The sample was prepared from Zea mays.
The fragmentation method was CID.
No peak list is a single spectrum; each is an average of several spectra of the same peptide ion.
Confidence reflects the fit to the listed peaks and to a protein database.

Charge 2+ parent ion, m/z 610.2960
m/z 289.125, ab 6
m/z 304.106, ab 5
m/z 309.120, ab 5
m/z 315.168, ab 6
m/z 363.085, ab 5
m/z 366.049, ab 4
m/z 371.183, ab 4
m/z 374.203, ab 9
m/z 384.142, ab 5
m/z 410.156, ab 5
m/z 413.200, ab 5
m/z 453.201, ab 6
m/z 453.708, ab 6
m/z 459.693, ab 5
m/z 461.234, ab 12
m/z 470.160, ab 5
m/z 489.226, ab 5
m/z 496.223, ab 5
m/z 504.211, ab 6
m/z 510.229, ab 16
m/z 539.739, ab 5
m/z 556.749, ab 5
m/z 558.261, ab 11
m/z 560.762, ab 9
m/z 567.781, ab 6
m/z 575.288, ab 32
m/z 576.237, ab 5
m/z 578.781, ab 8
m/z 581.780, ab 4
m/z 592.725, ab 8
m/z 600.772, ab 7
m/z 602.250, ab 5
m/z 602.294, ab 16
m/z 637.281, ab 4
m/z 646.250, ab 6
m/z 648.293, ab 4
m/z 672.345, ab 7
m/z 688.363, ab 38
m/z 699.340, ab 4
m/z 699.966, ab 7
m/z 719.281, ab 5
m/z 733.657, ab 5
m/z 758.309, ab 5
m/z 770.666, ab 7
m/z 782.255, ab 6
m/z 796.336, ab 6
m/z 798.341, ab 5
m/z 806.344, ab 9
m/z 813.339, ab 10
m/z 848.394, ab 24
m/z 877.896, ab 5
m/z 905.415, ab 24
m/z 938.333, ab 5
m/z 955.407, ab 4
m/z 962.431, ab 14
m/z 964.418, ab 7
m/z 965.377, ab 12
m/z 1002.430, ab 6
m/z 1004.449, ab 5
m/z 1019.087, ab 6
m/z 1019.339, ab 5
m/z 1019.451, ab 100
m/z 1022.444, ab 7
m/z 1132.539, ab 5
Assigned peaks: 315.168 is b(4); 374.203 is y(3); 453.201 is y(8) 2+; 453.708 is y(8) 2+ isotope; 461.234 is y(4); 510.229 is y(10) 2+; 558.261 is y(5)-NH3; 575.288 is y(5); 688.363 is y(6); 848.394 is y(7); 905.415 is y(8); 962.431 is y(9); 1002.430 is y(10)-NH3; 1019.451 is y(10); 1132.539 is y(11)
Proposed sequence: SIGGGC(+57.02)INSAQR (0.99)
PTMs: carbamidomethylation on C6
Chemical formula: C47H82N18O18S
Theoretical neutral mass: 1218.5775 Da
Matched intensity: 51%
Cleavages seen: 9 of 11
Residues whose order the peaks leave open: A10-R12